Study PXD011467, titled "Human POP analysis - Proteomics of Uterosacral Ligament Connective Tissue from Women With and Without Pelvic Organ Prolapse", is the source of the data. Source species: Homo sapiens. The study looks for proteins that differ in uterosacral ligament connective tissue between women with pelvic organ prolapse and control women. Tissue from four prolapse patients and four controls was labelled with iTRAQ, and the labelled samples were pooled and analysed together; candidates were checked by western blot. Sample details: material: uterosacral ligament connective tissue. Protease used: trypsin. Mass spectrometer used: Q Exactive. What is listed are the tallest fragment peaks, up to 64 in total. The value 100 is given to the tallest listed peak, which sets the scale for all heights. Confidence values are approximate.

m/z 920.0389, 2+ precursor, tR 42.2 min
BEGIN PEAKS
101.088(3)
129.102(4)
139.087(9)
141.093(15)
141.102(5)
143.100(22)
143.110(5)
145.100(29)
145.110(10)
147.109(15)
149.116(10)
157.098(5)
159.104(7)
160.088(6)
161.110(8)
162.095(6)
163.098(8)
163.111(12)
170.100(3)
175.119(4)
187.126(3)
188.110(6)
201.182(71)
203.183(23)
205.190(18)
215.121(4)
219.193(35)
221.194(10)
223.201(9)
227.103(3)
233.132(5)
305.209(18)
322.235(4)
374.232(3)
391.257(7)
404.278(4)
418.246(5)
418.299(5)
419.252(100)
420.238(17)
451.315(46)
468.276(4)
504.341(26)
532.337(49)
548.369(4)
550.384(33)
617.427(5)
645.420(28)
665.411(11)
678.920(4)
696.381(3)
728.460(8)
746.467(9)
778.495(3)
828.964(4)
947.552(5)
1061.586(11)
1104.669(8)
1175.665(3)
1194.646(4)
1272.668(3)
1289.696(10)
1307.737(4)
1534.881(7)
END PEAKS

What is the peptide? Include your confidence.
1. [iTRAQ8plex]-NILTSNNIDVK[iTRAQ8plex], 99%

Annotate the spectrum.
451.315 is y1, 550.384 is y2, 665.411 is y3, 778.495 is y4, 1194.646 is y8, 1307.737 is y9, 419.252 is b1, 532.337 is b2, 645.420 is b3, 746.467 is b4, 947.552 is b6, 1061.586 is b7, 1289.696 is b9, 728.460 is b4-H2O, 1272.668 is b9-NH3, 391.257 is a1, 504.341 is a2, 617.427 is a3, 305.209 is cleaved tag